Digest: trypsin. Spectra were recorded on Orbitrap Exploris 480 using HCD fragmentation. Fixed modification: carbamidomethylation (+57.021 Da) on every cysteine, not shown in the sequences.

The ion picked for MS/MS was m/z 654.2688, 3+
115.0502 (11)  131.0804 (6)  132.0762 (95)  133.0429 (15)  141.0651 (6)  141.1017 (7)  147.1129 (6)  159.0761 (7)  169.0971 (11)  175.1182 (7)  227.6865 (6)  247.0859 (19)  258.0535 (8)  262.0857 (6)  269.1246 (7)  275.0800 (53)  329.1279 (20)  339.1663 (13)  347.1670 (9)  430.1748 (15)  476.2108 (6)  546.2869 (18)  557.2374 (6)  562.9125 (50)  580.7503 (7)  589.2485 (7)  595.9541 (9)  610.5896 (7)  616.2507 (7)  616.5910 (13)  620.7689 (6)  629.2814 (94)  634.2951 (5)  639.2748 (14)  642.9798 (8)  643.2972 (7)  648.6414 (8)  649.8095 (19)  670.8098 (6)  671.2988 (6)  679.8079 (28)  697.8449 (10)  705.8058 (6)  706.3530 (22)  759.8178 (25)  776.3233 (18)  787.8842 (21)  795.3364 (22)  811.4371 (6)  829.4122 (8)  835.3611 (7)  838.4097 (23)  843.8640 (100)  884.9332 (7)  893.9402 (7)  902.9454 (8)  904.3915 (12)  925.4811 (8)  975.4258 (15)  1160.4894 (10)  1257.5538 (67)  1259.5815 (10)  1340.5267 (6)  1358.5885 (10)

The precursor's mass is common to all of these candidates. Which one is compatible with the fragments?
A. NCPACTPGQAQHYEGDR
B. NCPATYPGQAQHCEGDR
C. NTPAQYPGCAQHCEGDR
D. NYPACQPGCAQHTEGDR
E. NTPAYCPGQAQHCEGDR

A; NCPACTPGQAQHYEGDR.

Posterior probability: 99%
Marked peaks: imm. C(cam) 133.0429; internal PA-CO 141.1017; internal PA 169.0971; y1 175.1182; a2 247.0859; b2-NH3 258.0535; internal CT 262.0857; b2 275.0800; internal CPA 329.1279; y3 347.1670; internal PACT 430.1748; y4 476.2108; y15^3 562.9125; y10^2 580.7503; y11-NH3^2 620.7689; y11^2 629.2814; y5 639.2748; y12-H2O^2 670.8098; y12-NH3^2 671.2988; y12^2 679.8079; y13^2 759.8178; y6 776.3233; y14^2 795.3364; y15-NH3^2 835.3611; y15^2 843.8640; y7 904.3915; y8 975.4258; y10 1160.4894; y11 1257.5538; y12 1358.5885